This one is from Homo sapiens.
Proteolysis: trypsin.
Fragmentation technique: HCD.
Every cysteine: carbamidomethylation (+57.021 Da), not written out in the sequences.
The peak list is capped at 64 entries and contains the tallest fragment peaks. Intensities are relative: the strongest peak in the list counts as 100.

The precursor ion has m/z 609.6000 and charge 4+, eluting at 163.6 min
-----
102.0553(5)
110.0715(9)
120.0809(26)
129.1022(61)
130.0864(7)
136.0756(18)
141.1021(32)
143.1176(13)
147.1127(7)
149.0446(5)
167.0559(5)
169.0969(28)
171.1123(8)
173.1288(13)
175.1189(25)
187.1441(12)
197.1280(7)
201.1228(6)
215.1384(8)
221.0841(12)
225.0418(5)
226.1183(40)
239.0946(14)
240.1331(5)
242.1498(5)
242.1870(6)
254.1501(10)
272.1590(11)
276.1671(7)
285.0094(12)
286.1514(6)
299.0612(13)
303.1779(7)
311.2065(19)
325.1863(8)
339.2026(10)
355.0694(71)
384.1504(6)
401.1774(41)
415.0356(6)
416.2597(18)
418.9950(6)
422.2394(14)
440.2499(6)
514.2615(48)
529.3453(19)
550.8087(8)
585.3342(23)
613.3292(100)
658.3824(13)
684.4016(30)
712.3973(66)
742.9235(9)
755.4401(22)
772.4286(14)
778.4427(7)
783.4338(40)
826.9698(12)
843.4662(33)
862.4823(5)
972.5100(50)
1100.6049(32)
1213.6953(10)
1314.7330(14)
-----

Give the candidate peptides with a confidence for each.
REDLVVAPAGITLKEANEILQR
Reliability: probable, 90%

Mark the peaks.
175.1189 (y1) | 303.1779 (y2) | 416.2597 (y3) | 529.3453 (y4) | 658.3824 (y5) | 772.4286 (y6) | 843.4662 (y7) | 422.2394 (y7^2) | 972.5100 (y8) | 1100.6049 (y9) | 550.8087 (y9^2) | 1213.6953 (y10) | 1314.7330 (y11) | 742.9235 (y13^2) | 778.4427 (y14^2) | 826.9698 (y15^2) | 862.4823 (y16^2) | 286.1514 (b2) | 401.1774 (b3) | 514.2615 (b4) | 613.3292 (b5) | 712.3973 (b6) | 783.4338 (b7) | 384.1504 (b3-NH3) | 585.3342 (a5) | 684.4016 (a6) | 755.4401 (a7) | 141.1021 (int(AP-CO)) | 143.1176 (int(VA-CO)) | 169.0969 (int(AP)) | 171.1123 (int(VA)) | 187.1441 (int(IT-CO)) | 197.1280 (int(IT-H2O)) | 215.1384 (int(IT)) | 226.1183 (int(PAG)) | 240.1331 (int(APA)) | 242.1498 (int(LQ)) | 242.1870 (int(LK)) | 254.1501 (int(GIT-H2O)) | 272.1590 (int(GIT)) | 339.2026 (int(VAPA)) | 440.2499 (int(PAGIT)) | 102.0553 (immonium E)